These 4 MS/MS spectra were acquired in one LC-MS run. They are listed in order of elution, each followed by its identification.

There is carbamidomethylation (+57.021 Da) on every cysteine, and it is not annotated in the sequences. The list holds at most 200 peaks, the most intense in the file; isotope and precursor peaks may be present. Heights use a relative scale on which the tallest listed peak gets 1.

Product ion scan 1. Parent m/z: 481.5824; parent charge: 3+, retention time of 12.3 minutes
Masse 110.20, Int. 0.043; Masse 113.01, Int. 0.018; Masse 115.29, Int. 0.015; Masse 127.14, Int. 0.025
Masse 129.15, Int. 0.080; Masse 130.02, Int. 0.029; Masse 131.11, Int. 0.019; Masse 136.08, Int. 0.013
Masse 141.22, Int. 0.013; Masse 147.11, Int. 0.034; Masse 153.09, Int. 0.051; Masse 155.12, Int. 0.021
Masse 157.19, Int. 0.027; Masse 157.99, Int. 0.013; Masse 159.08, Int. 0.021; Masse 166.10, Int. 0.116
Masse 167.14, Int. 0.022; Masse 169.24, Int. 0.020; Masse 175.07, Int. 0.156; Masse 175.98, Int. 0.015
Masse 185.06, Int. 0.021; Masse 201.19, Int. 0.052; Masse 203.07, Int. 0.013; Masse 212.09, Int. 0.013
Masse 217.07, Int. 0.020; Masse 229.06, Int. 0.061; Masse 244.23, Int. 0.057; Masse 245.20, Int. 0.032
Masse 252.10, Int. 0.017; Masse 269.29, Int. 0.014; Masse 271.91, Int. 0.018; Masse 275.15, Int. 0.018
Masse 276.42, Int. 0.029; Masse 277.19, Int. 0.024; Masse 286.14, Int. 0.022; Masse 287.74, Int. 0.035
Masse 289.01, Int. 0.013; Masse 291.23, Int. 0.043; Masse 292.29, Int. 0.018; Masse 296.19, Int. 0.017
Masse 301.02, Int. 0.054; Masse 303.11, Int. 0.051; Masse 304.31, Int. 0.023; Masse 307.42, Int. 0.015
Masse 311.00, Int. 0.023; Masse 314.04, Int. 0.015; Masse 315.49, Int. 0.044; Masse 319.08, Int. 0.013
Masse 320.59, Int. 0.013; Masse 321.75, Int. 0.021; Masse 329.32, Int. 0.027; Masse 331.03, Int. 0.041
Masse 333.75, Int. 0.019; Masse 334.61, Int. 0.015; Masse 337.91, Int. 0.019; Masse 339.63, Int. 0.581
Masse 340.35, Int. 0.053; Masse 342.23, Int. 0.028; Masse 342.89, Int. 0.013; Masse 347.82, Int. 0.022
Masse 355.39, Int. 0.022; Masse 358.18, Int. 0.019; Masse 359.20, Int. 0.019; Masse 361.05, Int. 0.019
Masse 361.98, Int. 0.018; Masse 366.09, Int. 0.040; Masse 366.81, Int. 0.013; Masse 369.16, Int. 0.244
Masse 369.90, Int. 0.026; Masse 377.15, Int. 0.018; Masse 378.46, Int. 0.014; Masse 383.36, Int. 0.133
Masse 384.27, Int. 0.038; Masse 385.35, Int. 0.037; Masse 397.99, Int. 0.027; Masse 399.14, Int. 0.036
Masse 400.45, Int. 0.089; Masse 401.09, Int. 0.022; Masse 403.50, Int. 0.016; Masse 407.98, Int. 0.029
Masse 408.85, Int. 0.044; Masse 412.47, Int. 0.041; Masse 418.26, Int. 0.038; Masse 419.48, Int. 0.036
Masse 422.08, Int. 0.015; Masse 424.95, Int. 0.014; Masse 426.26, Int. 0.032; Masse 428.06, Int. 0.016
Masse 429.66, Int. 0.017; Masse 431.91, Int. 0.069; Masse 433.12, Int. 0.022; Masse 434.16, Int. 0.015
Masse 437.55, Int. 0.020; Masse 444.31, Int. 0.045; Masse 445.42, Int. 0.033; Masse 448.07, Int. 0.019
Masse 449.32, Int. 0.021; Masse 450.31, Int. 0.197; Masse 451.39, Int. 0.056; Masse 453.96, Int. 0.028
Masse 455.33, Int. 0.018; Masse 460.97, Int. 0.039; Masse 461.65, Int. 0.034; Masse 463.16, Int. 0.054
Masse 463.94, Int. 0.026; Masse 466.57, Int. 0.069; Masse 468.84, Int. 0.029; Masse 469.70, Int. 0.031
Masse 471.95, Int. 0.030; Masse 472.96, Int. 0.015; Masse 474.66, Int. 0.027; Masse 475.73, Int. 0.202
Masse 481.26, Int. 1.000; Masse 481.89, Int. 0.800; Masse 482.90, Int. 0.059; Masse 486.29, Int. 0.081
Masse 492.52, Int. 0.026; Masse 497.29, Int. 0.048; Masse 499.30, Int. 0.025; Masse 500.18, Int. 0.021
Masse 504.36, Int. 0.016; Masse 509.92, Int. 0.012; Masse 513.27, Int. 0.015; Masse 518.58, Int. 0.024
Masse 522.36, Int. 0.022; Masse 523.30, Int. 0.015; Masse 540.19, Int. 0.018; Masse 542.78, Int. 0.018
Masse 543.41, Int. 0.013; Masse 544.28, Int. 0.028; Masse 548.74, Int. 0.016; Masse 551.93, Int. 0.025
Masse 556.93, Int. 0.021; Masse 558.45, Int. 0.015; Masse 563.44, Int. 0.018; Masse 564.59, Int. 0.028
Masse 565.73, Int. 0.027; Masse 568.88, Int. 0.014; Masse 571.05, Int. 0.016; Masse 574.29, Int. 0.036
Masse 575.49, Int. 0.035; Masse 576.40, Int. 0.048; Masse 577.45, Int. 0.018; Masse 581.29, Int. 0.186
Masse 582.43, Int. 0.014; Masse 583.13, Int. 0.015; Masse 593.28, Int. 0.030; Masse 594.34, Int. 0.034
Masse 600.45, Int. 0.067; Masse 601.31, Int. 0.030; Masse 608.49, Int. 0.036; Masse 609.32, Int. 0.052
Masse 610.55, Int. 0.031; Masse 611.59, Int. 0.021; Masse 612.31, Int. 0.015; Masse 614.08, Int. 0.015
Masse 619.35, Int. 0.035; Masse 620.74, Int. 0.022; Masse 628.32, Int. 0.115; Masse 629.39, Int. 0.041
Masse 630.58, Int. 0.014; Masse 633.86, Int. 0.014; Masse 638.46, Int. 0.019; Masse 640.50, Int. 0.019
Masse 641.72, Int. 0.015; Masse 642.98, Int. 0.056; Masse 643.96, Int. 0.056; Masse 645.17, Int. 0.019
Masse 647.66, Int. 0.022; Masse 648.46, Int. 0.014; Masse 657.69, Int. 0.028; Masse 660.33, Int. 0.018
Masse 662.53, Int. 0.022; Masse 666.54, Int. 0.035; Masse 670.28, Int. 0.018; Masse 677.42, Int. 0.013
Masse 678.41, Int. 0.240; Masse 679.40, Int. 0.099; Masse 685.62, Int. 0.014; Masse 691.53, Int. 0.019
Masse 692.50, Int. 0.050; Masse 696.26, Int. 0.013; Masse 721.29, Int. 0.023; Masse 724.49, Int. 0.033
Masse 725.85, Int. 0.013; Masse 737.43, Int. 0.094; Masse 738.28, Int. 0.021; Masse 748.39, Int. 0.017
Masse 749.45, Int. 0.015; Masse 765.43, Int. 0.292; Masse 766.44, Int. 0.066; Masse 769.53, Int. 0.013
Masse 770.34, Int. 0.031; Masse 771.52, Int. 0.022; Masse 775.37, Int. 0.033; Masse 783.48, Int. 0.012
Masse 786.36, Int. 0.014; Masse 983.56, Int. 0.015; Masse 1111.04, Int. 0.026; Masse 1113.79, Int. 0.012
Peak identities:
* 175.07 = y1
* 303.11 = y2
* 450.31 = y3
* 581.29 = y4
* 678.41 = y5
* 339.63 = y5^2
* 600.45 = y9^2
* 129.15 = b2
* 244.23 = b3
* 499.30 = b5
* 628.32 = b6
* 765.43 = b7
* 383.36 = b7^2
* 431.91 = b8^2
* 497.29 = b9^2
* 475.73 = precursor-H2O^3
* 451.39 = y3 iso1
* 582.43 = y4 iso1
* 629.39 = b6 iso1
* 679.40 = y5 iso1
* 766.44 = b7 iso1
Proposed peptides:
- AGDRVEHPMFKR (prob. 99%)
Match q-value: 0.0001; Measured neutral mass: 1441.725 Da

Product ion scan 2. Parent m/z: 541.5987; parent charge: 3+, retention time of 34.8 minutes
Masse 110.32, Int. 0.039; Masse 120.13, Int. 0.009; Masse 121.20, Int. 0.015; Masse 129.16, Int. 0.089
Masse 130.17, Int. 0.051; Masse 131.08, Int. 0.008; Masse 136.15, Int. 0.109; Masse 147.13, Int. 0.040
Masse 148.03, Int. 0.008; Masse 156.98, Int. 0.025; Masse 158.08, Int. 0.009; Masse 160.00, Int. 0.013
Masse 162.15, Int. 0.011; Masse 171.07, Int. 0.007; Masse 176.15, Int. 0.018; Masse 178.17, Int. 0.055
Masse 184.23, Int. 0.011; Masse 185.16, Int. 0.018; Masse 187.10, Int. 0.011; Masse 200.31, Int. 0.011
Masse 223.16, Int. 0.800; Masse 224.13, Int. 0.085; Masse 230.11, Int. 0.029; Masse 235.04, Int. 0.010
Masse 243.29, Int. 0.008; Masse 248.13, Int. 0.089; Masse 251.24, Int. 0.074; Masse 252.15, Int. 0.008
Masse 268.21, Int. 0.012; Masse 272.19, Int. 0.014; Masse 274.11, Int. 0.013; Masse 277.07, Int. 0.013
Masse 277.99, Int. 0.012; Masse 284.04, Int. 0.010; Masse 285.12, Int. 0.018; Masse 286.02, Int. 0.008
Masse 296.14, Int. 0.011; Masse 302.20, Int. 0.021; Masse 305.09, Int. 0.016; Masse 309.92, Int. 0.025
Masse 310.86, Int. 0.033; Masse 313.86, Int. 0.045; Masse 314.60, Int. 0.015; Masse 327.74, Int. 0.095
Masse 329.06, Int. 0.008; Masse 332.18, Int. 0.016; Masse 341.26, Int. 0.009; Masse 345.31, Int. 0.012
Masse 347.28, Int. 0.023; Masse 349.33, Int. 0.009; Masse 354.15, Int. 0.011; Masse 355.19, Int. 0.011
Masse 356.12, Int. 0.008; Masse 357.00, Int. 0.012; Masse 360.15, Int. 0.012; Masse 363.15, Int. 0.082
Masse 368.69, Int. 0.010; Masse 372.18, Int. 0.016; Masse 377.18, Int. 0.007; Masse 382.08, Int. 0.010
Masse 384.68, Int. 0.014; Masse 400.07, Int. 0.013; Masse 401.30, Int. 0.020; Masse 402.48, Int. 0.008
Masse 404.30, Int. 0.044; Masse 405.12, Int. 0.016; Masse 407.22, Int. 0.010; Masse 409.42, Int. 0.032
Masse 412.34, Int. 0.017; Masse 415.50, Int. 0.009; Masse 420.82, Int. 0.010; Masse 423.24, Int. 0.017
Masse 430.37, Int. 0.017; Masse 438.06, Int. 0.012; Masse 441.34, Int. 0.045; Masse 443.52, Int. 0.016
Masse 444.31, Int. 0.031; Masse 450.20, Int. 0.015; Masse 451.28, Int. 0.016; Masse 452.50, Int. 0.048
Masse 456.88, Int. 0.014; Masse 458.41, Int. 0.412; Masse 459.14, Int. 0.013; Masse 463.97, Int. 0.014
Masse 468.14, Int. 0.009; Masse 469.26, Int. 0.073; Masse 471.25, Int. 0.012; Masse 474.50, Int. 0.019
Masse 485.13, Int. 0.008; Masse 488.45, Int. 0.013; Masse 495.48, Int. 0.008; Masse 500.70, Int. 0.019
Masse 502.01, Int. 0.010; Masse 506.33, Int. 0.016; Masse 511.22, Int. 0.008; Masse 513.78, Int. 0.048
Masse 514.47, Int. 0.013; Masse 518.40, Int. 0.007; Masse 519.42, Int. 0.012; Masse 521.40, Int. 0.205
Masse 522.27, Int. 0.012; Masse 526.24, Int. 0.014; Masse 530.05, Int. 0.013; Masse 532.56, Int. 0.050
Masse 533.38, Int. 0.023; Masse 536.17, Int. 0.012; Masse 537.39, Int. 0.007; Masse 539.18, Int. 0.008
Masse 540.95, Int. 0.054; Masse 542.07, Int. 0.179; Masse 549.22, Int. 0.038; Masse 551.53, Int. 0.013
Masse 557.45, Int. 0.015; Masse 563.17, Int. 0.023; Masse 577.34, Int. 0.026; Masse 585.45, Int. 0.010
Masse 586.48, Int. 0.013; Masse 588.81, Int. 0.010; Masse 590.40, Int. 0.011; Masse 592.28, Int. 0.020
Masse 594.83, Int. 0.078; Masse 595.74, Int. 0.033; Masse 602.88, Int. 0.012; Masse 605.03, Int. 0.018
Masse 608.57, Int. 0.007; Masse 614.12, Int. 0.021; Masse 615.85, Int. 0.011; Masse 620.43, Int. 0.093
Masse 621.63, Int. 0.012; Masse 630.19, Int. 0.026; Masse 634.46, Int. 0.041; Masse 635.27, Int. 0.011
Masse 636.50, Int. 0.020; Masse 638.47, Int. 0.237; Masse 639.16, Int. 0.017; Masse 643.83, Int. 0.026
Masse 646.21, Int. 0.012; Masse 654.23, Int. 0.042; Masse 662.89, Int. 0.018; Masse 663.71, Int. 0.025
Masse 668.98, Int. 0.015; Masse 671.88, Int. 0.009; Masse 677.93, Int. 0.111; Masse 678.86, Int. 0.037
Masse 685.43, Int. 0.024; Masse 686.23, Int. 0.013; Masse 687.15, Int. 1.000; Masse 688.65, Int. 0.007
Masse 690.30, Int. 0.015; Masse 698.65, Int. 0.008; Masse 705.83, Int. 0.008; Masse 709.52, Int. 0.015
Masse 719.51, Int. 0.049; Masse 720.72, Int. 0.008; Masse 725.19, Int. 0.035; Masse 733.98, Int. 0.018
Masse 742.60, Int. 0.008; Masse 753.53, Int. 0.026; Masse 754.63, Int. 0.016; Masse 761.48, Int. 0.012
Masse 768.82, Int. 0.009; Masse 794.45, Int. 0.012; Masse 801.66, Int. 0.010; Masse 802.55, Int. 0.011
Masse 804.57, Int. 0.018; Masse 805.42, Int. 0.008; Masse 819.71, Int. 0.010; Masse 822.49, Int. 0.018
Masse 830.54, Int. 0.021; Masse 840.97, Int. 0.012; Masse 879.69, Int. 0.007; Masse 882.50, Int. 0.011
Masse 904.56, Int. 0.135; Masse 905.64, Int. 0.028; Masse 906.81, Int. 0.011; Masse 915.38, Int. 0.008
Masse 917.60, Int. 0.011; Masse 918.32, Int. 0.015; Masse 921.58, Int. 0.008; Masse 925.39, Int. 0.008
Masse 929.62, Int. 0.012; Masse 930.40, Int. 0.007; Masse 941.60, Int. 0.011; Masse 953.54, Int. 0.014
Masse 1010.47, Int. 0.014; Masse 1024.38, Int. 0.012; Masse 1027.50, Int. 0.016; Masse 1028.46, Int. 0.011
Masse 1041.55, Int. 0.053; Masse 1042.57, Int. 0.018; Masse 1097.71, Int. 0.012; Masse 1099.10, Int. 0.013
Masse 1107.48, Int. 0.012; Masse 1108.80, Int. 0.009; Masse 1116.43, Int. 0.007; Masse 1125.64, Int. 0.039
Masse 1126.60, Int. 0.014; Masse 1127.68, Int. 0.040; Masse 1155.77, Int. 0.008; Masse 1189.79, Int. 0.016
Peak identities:
* 147.13 = y1
* 248.13 = y2
* 347.28 = y3
* 404.30 = y4
* 620.43 = y6
* 310.86 = y6^2
* 1041.55 = y10
* 521.40 = y10^2
* 594.83 = y11^2
* 638.47 = y12^2
* 687.15 = y13^2
* 458.41 = y13^3
* 251.24 = b2
* 129.16 = y1-H2O
* 677.93 = y13-H2O^2
* 223.16 = a2
* 904.56 = y9 or b8
* 110.32 = imm H
* 136.15 = imm Y
* 405.12 = y4 iso1
* 621.63 = y6 iso1
* 1042.57 = y10 iso1
Proposed peptides:
- SYPSFHGQVSEGVTK (prob. 99%)
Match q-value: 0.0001; Taxon: Methylorubrum extorquens; Measured neutral mass: 1621.774 Da

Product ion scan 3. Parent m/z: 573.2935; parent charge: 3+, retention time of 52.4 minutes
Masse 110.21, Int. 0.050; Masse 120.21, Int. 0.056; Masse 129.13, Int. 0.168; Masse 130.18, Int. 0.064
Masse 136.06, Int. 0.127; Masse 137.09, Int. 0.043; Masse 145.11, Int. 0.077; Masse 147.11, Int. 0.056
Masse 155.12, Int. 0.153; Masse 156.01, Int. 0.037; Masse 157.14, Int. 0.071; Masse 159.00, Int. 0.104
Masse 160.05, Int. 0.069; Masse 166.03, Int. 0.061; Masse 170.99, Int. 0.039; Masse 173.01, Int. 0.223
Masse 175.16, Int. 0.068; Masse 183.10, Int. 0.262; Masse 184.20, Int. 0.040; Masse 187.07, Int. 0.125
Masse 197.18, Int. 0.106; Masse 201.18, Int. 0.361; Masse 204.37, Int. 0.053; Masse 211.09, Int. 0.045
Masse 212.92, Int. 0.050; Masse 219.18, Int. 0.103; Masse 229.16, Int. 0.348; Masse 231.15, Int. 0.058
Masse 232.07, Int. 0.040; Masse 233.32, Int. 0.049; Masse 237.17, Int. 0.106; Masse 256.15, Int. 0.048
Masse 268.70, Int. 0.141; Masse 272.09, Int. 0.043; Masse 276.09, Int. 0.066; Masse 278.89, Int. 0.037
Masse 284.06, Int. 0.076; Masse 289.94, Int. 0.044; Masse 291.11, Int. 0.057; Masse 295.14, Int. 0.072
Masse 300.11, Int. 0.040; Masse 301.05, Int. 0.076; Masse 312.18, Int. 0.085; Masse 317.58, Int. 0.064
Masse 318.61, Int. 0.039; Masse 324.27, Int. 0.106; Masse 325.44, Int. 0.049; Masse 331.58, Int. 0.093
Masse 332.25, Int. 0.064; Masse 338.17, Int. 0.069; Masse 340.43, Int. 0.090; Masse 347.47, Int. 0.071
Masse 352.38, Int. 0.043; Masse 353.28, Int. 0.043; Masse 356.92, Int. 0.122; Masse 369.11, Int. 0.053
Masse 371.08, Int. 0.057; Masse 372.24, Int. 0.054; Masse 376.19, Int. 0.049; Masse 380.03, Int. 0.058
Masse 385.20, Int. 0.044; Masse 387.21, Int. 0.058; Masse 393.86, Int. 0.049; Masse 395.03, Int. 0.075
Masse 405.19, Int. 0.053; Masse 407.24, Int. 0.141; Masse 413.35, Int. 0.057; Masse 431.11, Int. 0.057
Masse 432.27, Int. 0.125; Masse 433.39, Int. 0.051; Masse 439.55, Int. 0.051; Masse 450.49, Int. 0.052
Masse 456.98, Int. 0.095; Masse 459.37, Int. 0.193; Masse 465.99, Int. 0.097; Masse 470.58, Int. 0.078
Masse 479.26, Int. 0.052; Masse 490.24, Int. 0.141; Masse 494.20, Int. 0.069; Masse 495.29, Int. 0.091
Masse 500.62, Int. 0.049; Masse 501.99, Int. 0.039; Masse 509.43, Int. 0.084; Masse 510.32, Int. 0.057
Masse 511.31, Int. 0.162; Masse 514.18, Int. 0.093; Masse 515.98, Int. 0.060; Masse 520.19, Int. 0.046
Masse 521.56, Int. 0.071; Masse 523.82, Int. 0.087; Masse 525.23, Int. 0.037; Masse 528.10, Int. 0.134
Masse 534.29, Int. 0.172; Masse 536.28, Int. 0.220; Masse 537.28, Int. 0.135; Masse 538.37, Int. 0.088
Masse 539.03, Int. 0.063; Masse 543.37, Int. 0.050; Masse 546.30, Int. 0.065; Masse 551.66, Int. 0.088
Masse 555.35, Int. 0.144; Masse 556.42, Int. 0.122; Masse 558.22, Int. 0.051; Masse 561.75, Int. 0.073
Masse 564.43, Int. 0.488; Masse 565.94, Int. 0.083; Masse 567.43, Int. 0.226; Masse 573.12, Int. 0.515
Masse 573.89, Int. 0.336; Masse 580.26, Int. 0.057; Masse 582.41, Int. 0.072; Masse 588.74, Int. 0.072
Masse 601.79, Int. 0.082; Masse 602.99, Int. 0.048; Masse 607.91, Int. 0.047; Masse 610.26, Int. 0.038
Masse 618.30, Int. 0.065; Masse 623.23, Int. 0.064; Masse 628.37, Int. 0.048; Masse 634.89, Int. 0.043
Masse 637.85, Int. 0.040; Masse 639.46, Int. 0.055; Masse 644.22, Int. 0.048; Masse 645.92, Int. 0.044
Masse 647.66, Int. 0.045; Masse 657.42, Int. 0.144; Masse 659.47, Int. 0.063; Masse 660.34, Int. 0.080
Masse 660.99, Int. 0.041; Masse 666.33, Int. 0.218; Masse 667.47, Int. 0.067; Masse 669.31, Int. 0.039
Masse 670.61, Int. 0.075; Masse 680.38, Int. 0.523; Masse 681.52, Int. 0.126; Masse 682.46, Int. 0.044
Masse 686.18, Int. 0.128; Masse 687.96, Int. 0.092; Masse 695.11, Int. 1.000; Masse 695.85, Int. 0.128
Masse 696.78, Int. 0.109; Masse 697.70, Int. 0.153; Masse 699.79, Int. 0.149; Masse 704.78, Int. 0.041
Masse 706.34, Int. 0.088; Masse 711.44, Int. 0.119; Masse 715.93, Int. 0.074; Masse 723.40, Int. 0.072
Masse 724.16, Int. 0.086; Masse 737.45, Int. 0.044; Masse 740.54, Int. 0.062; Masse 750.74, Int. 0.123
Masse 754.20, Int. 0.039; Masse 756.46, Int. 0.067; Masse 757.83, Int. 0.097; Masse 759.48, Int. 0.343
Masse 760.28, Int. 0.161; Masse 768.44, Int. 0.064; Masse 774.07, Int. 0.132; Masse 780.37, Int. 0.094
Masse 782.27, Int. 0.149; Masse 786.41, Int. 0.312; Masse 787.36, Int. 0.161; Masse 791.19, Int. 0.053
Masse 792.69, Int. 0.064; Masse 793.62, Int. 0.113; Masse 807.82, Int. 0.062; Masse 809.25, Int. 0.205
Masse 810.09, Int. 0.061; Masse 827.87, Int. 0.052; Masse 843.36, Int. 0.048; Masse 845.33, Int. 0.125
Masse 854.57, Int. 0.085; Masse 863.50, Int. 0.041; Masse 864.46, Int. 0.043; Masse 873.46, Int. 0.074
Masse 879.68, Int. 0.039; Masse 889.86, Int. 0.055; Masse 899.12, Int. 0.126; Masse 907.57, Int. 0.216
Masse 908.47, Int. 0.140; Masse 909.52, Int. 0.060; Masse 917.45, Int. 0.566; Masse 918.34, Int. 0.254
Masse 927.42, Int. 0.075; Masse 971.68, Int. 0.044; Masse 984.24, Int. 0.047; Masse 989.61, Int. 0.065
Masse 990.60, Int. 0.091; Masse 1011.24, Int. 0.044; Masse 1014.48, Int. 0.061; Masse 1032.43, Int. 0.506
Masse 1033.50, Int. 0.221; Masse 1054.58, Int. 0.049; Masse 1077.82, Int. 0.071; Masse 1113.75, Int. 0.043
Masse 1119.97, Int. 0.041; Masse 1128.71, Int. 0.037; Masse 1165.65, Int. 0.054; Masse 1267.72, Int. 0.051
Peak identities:
* 175.16 = y1
* 276.09 = y2
* 536.28 = y4
* 268.70 = y4^2
* 623.23 = y5
* 680.38 = y6
* 793.62 = y7
* 989.61 = y9
* 495.29 = y9^2
* 666.33 = y11^2
* 695.11 = y12^2
* 759.48 = y13^2
* 201.18 = b2
* 387.21 = b4
* 564.43 = y10-H2O^2
* 183.10 = b2-H2O
* 312.18 = b3-H2O or y5^2
* 567.43 = precursor-H2O^3
* 136.06 = imm Y
* 159.00 = imm W
* 681.52 = y6 iso1
Proposed peptides:
- EAEGWRPVIGSPYTR (prob. 99%)
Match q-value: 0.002; Taxon: Methylorubrum extorquens; Measured neutral mass: 1716.859 Da

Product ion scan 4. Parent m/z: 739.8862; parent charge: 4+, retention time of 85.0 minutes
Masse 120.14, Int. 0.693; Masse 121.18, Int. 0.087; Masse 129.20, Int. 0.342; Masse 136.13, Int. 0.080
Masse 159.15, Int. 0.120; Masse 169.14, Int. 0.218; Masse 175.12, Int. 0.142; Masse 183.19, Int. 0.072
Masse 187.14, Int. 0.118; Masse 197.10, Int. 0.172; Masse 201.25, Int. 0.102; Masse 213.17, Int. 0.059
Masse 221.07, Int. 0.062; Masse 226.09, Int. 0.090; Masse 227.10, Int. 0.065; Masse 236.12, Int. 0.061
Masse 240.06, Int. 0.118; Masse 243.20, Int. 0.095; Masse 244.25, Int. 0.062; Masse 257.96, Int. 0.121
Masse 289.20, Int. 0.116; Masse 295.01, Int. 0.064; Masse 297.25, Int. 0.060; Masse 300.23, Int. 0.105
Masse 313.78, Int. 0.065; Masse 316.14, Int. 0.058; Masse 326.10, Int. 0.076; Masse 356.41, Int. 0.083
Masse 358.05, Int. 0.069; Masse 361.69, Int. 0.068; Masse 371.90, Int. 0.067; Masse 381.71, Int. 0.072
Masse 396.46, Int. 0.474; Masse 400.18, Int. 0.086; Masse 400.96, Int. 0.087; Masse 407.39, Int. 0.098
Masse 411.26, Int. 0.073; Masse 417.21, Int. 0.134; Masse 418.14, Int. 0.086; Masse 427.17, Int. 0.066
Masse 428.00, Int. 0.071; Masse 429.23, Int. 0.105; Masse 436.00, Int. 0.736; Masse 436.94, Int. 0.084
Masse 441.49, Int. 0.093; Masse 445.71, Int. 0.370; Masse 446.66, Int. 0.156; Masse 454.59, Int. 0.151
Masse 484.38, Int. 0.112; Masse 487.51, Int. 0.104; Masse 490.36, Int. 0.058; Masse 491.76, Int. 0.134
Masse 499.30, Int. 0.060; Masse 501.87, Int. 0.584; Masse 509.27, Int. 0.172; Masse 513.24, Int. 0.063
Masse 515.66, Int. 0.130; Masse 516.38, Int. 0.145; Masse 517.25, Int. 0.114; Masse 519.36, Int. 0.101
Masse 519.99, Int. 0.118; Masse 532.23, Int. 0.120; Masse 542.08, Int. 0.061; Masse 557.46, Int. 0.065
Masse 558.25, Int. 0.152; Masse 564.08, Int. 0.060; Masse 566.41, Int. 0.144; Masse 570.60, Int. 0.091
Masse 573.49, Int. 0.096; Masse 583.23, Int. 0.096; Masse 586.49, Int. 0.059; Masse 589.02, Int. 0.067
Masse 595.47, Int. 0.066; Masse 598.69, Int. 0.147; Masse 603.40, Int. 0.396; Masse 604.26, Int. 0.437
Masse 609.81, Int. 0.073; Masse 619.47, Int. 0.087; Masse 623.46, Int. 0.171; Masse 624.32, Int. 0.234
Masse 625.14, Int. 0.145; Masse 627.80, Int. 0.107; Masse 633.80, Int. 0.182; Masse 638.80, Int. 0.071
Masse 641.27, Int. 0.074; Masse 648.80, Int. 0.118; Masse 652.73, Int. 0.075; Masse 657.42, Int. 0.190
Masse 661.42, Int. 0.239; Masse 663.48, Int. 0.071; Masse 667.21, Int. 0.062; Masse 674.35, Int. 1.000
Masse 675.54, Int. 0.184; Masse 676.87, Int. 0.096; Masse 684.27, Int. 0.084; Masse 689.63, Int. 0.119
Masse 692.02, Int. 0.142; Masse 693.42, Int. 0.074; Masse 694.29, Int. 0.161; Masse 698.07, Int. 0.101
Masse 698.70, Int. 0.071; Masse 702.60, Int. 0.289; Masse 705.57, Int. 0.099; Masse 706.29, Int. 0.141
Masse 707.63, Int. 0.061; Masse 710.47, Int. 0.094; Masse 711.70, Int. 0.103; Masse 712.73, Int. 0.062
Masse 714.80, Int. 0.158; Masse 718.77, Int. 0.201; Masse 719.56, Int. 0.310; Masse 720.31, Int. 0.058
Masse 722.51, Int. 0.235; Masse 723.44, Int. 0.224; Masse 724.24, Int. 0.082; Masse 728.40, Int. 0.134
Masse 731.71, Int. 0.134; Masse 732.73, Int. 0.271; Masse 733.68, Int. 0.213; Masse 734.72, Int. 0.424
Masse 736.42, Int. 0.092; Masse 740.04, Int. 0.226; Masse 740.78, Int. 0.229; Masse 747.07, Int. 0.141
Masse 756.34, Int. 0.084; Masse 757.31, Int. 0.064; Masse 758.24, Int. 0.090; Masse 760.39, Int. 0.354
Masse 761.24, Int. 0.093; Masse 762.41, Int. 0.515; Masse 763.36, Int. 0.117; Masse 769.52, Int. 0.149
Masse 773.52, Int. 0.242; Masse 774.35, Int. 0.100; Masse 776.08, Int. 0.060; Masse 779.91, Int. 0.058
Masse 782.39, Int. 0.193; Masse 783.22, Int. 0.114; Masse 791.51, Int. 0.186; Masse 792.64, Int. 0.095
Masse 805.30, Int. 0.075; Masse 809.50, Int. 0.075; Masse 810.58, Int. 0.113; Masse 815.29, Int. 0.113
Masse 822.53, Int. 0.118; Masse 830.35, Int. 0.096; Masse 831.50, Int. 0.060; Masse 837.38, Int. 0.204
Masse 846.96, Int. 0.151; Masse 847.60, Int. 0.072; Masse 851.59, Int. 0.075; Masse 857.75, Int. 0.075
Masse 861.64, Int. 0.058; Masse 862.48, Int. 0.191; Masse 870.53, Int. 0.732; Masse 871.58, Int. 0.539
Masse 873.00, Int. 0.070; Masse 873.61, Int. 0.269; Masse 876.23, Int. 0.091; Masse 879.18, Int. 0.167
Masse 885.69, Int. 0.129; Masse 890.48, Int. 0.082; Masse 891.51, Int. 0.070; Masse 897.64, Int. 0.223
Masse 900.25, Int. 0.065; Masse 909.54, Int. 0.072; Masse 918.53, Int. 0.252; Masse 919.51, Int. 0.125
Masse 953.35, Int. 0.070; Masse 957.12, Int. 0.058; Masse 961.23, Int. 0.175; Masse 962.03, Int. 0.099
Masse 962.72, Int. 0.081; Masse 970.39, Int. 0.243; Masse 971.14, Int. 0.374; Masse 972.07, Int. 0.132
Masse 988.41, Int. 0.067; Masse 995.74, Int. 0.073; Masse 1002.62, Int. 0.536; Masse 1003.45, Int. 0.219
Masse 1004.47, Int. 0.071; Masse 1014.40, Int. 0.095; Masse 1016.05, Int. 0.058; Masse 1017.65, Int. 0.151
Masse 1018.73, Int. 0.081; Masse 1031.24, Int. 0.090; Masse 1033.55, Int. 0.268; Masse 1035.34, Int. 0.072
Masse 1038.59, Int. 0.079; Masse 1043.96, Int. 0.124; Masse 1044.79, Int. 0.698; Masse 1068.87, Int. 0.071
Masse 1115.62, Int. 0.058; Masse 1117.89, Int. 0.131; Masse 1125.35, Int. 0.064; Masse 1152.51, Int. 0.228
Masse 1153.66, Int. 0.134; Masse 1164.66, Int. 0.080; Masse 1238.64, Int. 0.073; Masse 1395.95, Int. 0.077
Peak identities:
* 175.12 = y1
* 289.20 = y2
* 417.21 = y3
* 516.38 = y4
* 603.40 = y5
* 674.35 = y6
* 773.52 = y7
* 870.53 = y8
* 436.00 = y8^2
* 1017.65 = y9
* 1164.66 = y10
* 407.39 = b4
* 623.46 = b6
* 722.51 = b7
* 809.50 = b8
* 519.36 = b10^2
* 1152.51 = b11
* 698.07 = b13^2
* 499.30 = y4-NH3
* 791.51 = b8-H2O
* 890.48 = b9-H2O or b25^3
* 120.14 = imm F
* 675.54 = y6 iso1
* 774.35 = y7 iso1
* 792.64 = b8-H2O iso1
* 1018.73 = y9 iso1
* 1153.66 = b11 iso1
Proposed peptides:
- HVGLSEVSVEDIEAAQKFFPVASVQNR (prob. 99%)
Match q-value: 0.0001; Measured neutral mass: 2955.516 Da

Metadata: The sample analysed here came from Methylorubrum extorquens PA1. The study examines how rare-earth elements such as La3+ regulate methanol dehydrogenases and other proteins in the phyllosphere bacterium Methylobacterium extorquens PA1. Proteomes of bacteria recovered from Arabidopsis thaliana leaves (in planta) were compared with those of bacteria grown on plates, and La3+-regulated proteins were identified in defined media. Recorded for this sample: strain: PA1; material: bacterial cells; setting: in planta (Arabidopsis thaliana phyllosphere). Proteins were cut into peptides with trypsin. Precursors were fragmented using HCD; instrument: Orbitrap Fusion. Fragment tolerance: 0.5 m/z.